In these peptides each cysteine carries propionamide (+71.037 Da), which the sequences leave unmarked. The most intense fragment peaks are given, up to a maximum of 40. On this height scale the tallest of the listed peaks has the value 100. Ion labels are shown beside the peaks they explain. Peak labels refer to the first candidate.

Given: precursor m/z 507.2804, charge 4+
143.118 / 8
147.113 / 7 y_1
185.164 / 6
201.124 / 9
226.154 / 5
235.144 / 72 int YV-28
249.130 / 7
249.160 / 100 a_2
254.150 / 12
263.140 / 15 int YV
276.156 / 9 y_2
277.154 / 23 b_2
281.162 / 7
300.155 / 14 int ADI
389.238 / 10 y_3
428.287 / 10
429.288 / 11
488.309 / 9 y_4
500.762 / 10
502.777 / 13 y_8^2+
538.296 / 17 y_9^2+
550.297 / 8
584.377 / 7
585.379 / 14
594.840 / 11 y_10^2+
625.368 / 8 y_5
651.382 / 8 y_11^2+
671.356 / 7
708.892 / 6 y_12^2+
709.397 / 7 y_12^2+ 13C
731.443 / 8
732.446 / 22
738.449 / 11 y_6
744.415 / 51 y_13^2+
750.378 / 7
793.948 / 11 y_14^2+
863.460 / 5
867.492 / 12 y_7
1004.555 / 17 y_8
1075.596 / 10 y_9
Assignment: YIYVADILAHEIHVLEK
Posterior probability: 99%
PTMs: none
Monoisotopic mass: 2025.0935 Da
Mass error: -0.5 ppm
Explained intensity: 73%
Organism: Bos taurus
Order not fixed by the main ion series: Y1-I2

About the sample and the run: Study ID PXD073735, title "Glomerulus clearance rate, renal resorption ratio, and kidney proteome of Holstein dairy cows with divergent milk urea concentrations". Origin (species): Bos taurus. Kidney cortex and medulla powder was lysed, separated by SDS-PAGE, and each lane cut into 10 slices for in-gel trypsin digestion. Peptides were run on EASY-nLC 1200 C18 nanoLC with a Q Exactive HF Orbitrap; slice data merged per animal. Proteolysis was carried out with trypsin. Instrument for these spectra: Q Exactive HF.